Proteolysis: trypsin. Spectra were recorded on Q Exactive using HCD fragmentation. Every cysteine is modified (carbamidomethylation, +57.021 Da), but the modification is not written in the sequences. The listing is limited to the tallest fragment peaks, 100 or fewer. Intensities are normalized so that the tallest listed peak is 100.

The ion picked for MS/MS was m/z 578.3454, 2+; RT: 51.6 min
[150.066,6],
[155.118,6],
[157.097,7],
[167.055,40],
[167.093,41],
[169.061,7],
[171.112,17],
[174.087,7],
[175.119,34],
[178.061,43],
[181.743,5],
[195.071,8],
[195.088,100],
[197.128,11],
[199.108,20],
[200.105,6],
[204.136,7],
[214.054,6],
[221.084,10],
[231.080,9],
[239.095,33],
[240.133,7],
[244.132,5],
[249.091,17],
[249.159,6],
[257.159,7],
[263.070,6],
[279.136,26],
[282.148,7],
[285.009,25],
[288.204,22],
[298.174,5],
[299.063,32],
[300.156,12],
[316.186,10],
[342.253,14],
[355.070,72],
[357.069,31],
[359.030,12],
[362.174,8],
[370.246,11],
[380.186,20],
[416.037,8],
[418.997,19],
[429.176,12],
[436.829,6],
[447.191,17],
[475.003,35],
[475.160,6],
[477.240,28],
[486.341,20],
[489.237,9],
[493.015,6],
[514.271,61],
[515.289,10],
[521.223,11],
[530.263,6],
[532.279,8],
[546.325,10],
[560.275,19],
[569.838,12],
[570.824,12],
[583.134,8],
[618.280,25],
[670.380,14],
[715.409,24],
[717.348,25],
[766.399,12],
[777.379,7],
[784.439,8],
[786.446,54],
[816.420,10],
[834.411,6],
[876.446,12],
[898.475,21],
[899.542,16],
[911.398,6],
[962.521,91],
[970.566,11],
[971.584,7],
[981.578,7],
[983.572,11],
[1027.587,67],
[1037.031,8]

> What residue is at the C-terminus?
Arginine (R).

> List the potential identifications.
  KGAIANDVVIR (99%)

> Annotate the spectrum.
{"175.119": "y1+", "288.204": "y2+", "486.341": "y4+", "715.409": "y6+", "786.446": "y7+", "899.542": "y8+", "970.566": "y9+", "1027.587": "y10+", "257.159": "b3+", "370.246": "b4+", "981.578": "b10+", "240.133": "b3-NH3+", "342.253": "a4+", "569.838": "precursor-NH3++"}

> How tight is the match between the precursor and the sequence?
The m/z should be 578.3459 in theory, so the error is -0.8 ppm.

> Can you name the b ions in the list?
b3, b4 and b10.

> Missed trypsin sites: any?
1 found, after K1.

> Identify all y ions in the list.
y1, y2, y4, y6, y7, y8, y9 and y10.